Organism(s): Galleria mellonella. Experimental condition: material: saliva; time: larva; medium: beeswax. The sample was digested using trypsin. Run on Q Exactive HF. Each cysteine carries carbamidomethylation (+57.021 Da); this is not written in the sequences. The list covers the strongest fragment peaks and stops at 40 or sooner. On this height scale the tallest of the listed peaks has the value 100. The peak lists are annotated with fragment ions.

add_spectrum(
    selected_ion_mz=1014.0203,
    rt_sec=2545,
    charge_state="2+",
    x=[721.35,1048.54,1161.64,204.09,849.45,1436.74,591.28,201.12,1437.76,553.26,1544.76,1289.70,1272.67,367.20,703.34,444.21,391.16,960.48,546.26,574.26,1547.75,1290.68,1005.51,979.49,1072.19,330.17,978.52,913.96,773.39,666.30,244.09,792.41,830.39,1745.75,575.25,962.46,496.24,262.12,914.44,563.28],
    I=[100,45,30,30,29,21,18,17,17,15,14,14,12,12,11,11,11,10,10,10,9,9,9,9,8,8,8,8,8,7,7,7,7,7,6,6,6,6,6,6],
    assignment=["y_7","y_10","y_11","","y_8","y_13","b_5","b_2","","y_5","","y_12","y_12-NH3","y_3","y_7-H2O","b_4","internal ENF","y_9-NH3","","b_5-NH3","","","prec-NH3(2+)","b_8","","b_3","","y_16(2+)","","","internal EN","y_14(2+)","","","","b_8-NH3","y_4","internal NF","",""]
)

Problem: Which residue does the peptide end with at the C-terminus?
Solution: Lysine (K).

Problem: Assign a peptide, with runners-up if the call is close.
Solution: TVENFFQLAQKPAGEGYK (confidence 0.99)